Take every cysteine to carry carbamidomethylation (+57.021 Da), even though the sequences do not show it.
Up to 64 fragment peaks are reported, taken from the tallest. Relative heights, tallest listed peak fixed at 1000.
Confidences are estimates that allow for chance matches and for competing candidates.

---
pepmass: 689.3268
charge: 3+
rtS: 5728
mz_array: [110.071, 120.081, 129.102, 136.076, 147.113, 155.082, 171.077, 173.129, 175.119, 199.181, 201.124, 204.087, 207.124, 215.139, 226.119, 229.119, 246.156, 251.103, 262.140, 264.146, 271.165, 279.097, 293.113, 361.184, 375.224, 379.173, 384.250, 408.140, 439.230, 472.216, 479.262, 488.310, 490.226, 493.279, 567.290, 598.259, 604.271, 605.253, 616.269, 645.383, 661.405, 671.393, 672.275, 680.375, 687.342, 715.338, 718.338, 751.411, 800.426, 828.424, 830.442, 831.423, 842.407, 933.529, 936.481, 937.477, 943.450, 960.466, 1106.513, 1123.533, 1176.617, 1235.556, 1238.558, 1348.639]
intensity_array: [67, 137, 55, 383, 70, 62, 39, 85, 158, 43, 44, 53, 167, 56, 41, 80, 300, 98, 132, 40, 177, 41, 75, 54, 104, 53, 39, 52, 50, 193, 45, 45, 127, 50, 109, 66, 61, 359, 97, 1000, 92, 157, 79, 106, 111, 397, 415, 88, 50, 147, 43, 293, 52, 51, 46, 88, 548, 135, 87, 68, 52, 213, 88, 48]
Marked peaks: 175.12 (y1 +R), 246.16 (y2 +A), 361.18 (y3 +D), 490.23 (y4 +Q(deam)), 605.25 (y5 +D), 718.34 (y6 +I), 831.42 (y7 +L), 960.47 (y8 +E), 1123.53 (y9 +Y), 1238.56 (y10 +D), 472.22 (b4), 616.27 (b6 +GS), 715.34 (b7 +V), 828.42 (b8 +I), 943.45 (b9 +D), 1106.51 (b10 +Y), 1235.56 (b11 +E), 1348.64 (b12 +L), 598.26 (b6-H2O), 687.34 (a7), 800.43 (a8), 201.12 (int ID-CO), 229.12 (int ID), 251.10 (int DY-CO), 279.10 (int DY), 293.11 (int YE), 408.14 (int DYE), 136.08 (imm. Y)
Match: RAEDGSVIDYELIDQ(deam)DAR (0.99)
Modifications: deamidation on Q15
Monoisotopic mass: 2064.9600 Da
Mass error: -0.7 ppm
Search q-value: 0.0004
Source protein: Annexin A2 (ANXA2, P07355)
Position in protein: 179-196

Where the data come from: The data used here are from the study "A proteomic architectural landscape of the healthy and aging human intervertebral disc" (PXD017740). The sample was taken from Homo sapiens. Sample details: material: intervertebral disc; extract: 4M guanidine hydrochloride extract, tryptic peptides; fraction: high pH reversed-phase fraction 2. Enzyme used for proteolysis: trypsin. Instrument: Orbitrap Fusion Lumos; fragmentation: HCD.